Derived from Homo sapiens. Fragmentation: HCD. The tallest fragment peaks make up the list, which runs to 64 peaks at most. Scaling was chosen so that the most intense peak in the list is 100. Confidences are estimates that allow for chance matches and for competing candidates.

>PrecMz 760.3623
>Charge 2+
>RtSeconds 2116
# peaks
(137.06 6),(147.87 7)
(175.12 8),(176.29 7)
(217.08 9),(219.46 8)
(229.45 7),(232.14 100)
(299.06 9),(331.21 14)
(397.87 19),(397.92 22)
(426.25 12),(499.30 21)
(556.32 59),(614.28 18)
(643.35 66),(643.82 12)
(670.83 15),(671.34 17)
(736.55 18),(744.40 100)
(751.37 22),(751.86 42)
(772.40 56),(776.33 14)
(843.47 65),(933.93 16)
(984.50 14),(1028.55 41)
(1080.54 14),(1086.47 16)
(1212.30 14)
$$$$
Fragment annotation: y1+ +R at 175.12 | y2+ +G at 232.14 | y3+ +V at 331.21 | y5+ +PA at 499.30 | y6+ +G at 556.32 | y7+ +S at 643.35 | y8+ +T at 744.40 | y9+ +V at 843.47 | y11+ +GQ at 1028.55 | b2+ +SE at 217.08 | b7+ at 776.33 | y13-NH3++ at 643.82 | p-H2O++ at 751.37 | p-NH3++ at 751.86
Candidate peptides:
1. SEQM(ox)GQVTSGPAVGR	99%
Modified residues: oxidation on M4 | Protein: Coiled-coil domain-containing protein 40 (CCDC40, Q4G0X9) | Observed mass: 1518.710 Da